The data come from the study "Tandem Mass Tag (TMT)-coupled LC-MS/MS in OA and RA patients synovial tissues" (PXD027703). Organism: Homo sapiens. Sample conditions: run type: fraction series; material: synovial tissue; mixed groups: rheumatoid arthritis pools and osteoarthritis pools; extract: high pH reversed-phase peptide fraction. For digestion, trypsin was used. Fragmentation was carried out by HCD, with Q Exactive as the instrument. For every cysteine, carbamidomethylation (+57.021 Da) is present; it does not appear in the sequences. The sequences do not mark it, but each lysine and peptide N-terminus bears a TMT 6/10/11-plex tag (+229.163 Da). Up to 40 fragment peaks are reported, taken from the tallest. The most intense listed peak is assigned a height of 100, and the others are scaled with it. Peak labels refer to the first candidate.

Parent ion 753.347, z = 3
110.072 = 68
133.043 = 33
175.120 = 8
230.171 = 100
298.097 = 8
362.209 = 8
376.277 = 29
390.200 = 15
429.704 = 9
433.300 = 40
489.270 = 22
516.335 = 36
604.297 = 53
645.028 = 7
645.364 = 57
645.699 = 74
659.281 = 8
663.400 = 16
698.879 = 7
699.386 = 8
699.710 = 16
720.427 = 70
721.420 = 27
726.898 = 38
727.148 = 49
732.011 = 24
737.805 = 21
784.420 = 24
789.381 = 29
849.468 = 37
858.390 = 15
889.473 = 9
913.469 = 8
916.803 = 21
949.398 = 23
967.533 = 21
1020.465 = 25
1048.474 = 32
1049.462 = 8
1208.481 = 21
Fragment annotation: 110.072 [Imm-H], 133.043 [Imm-C(cam)], 230.171 [intact tag], 362.209 [a1], 376.277 [y1], 390.200 [b1], 433.300 [y2], 489.270 [b2], 516.335 [y3-CH4SO], 604.297 [b3], 663.400 [y4-CH4SO], 720.427 [y5-CH4SO], 732.011 [precursor-CH4SO+++], 737.805 [b10++], 784.420 [y5], 789.381 [b5], 849.468 [y6-CH4SO], 913.469 [y6], 949.398 [b6], 1048.474 [b7]
First choice: CVN[Deamidated]GQCVCHEGFM[Oxidation]GK
Estimated confidence: very strong
Alternative assignments: nothing close
Molecular formula: C87[13C]8H150N24[15N]2O29S4
Monoisotopic mass: 2257.0154 Da
Share of listed intensity explained: 61%
Bond coverage: 10 of 14
Species: Homo sapiens
Precursor neutral mass: 2257.019 Da
Residues the ladder does not order: G4-Q5, C8-H9, G11-M13